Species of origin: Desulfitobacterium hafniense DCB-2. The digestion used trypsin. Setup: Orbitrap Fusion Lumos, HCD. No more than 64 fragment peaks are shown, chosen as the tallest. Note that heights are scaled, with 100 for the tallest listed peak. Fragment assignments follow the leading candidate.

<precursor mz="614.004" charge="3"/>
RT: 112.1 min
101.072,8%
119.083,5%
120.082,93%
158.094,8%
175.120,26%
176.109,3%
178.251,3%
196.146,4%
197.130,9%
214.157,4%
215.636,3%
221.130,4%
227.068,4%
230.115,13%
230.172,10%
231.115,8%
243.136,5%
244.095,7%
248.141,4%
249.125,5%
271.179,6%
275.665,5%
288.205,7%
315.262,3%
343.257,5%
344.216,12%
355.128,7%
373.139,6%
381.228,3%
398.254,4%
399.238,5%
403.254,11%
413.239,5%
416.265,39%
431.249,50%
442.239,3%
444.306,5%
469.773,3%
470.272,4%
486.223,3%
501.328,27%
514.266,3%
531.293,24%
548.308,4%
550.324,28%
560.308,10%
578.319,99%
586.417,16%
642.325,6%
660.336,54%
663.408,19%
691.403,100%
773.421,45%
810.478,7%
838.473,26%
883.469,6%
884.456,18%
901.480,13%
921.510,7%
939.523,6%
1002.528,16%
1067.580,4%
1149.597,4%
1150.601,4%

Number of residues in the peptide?
A total of 13 residues.

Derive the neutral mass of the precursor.
Take the m/z, subtract 1.00728, multiply what remains by 3, and you get 1838.990 Da.

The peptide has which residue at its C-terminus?
It is arginine (R).

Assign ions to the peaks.
175.120 y1 +R, 288.205 y2 +L, 416.265 y3 +Q, 531.293 y4 +D, 660.336 y5 +E, 773.421 y6 +I, 901.480 y7 +Q, 1002.528 y8 +T, 1149.597 y9 +F, 344.216 b1 +(tmt)-N, 431.249 b2 +S, 578.319 b3 +F, 691.403 b4 +L, 838.473 b5 +F, 939.523 b6 +T, 1067.580 b7 +Q, 158.094 y1-NH3, 271.179 y2-NH3, 398.254 y3-H2O, 399.238 y3-NH3, 514.266 y4-NH3, 642.325 y5-H2O, 883.469 y7-H2O, 884.456 y7-NH3, 442.239 y7-H2O++, 413.239 b2-H2O, 560.308 b3-H2O, 921.510 b6-H2O, 403.254 a2, 550.324 a3, 663.408 a4, 810.478 a5, 221.130 internal FT-CO, 230.115 internal TQ, 231.115 internal FT-H2O, 243.136 internal IE, 244.095 internal DQ, 249.125 internal FT, 355.128 internal EDQ-H2O, 373.139 internal EDQ, 486.223 internal QIED, 101.072 immonium Q, 120.082 immonium F, 230.172 cleaved tag, 1150.601 y9 13C

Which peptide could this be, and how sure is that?
(tmt)-NSFLFTQIEDQLR, probability 0.99

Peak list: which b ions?
b1, b2, b3, b4, b5, b6 and b7.

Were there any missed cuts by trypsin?
Count: 0.

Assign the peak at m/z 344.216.
The ion observed at m/z 344.216 is b1. It represents the first residue (N), charge 1+.

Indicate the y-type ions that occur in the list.
y1, y2, y3, y4, y5, y6, y7, y8 and y9.